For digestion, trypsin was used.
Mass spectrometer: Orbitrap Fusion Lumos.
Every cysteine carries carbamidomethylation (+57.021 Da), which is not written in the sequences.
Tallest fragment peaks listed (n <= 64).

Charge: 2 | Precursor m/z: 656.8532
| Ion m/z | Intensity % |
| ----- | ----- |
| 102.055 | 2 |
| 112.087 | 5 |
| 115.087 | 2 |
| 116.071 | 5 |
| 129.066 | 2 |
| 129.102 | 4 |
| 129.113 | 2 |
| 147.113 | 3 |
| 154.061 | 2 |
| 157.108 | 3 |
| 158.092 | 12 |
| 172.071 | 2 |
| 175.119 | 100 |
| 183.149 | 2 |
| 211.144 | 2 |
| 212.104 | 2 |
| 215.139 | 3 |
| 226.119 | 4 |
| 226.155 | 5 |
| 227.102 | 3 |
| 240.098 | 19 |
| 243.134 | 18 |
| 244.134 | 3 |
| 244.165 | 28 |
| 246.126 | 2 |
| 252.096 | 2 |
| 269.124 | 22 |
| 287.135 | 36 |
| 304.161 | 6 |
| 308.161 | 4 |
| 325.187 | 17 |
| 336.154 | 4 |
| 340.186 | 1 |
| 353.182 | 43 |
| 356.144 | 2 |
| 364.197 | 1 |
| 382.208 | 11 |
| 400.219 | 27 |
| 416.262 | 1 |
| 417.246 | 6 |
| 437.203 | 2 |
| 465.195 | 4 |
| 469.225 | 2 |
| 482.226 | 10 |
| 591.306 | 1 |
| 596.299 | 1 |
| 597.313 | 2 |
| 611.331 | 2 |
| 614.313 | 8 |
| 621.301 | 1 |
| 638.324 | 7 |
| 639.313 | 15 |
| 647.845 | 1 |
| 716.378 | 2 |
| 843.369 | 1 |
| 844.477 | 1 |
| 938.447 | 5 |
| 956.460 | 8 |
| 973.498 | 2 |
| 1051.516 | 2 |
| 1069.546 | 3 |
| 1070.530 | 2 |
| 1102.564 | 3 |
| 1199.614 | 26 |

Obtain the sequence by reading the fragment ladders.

Precursor m/z = 656.8532, charge = 2+, neutral mass = 1311.692 Da.

The y ladder begins at 19.018 (water plus a proton) and is read from the C-terminus:
y1 147.113: +128.095 = K
y2 244.165: +97.052 = P
y 716.378: +472.213 = a gap, not read here
y 844.477: +128.099 = K
y 1102.564: +258.087 = tentatively E + E
y 1199.614: +97.050 = P
From the last y ion up to MH+: 113.09 = L/I

The b ladder begins at 1.007 (a proton) and is read from the N-terminus:
b2 211.144: +210.137 = a gap that could be L/I + P
b3 340.186: +129.042 = E
b4 469.225: +129.039 = E
b 956.460: +487.235 = a gap, not read here
b 1069.546: +113.086 = L/I
Gap between the last b ion and the whole peptide (MH+, less water): 225.14 = a gap that could be K + P

The complement of y 716.378 lies 359.13 from b 956.460: a gap, not read here

These steps get as far as LPEEK[gap 359.13]LPK, leaving the gaps open. L stands for leucine or isoleucine, which have the same mass.

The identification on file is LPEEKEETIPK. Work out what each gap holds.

The gap of 359.13 is EET, calculated 359.133.
Calculated mass 1311.692 Da; observed 1311.692 Da.

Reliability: almost certain
Ions assigned: y1 +K (147.11) | y2 +P (244.17) | y6 (716.38) | y7 +K (844.48) | y9 +EE (1102.56) | y10 +P (1199.61) | b2 +LP (211.14) | b3 +E (340.19) | b4 +E (469.23) | b8 (956.46) | b9 +I (1069.55) | y1-H2O (129.10) | y2-H2O (226.16) | y10-H2O^2 (591.31) | b8-H2O (938.45) | b9-H2O (1051.52) | a2 (183.15) | p-H2O^2 (647.85) | imm E (102.06)